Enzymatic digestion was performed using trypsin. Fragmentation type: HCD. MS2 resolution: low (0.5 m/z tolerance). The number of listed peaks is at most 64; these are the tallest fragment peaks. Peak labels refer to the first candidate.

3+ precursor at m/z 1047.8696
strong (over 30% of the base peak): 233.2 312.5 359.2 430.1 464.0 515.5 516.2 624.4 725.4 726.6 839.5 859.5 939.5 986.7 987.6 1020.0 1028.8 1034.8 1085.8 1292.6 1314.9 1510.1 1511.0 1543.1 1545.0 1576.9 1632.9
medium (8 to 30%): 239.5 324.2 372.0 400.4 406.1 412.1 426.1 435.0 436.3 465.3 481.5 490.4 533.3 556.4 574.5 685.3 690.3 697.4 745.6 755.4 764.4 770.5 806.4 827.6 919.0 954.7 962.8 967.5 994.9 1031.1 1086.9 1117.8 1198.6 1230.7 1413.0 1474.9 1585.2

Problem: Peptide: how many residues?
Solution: Its length is 28 residues.

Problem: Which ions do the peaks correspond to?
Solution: y3 +PSR (359.2) | y5 +GV (515.5) | y7 +PL (725.4) | y8 +N (839.5) | y9 +F (986.7) | y10 +V (1085.8) | y11 +I (1198.6) | y13 +VD (1413.0) | y14 +P (1510.1) | y14++ (755.4) | y15++ +T (806.4) | b8 (954.7) | b9 +Y (1117.8) | b10 +L (1230.7) | b12 +ED (1474.9) | b14 +GT (1632.9) | y7 isotope (726.6) | y9 isotope (987.6) | y10 isotope (1086.9)

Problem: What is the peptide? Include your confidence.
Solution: IVRPEDM(ox)PYLEDGTPVDIVFNPLGVPSR
Confidence in the match: 0.99

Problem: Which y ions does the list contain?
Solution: y3, y5, y7, y8, y9, y10, y11, y13, y14 and y15.

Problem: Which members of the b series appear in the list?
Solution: b8, b9, b10, b12 and b14.

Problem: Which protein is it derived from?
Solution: DNA-directed RNA polymerase subunit beta (rpoB, Q9RVV9), residues 891 to 918.